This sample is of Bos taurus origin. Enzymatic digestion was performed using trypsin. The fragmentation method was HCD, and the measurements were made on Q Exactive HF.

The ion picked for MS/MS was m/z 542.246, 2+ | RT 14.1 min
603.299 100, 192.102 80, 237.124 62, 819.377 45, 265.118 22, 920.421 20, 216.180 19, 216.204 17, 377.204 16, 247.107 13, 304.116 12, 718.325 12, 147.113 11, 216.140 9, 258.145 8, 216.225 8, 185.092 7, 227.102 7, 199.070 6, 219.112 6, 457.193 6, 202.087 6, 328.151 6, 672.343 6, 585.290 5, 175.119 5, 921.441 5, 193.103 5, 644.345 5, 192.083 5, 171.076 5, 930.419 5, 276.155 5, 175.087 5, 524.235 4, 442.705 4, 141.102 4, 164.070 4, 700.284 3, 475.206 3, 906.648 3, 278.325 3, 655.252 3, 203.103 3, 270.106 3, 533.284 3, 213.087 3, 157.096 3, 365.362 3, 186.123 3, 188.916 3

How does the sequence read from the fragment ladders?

The neutral mass of the precursor (m/z 542.246, 2+) is 1082.477 Da.

In the y series, reading runs from the C-terminus and begins at water plus a proton (19.018):
y1 147.113: +128.095 = K
y2 276.155: +129.042 = E
y3 377.204: +101.049 = T
y5 603.299: +226.095 = a gap consistent with E + P
y6 718.325: +115.026 = D
y7 819.377: +101.052 = T
y8 920.421: +101.044 = T
Remainder from the last y ion to MH+: 163.06 = Y

What the steps support is YTTD<226.095>TEK; they leave the rest open.

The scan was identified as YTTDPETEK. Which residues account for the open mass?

Gap 226.095 -> PE (226.095)
The whole peptide comes to 1082.477 Da, against 1082.477 measured.

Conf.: 0.99
Matched peaks: 603.299: y5; 237.124: a2; 819.377: y7; 265.118: b2; 920.421: y8; 377.204: y3; 247.107: b2-H2O; 718.325: y6; 147.113: y1; 258.145: y2-H2O; 185.092: internal DP-CO; 227.102: internal PE; 457.193: internal PETE; 328.151: internal PET; 585.290: y5-H2O; 276.155: y2; 203.103: internal TT; 213.087: internal DP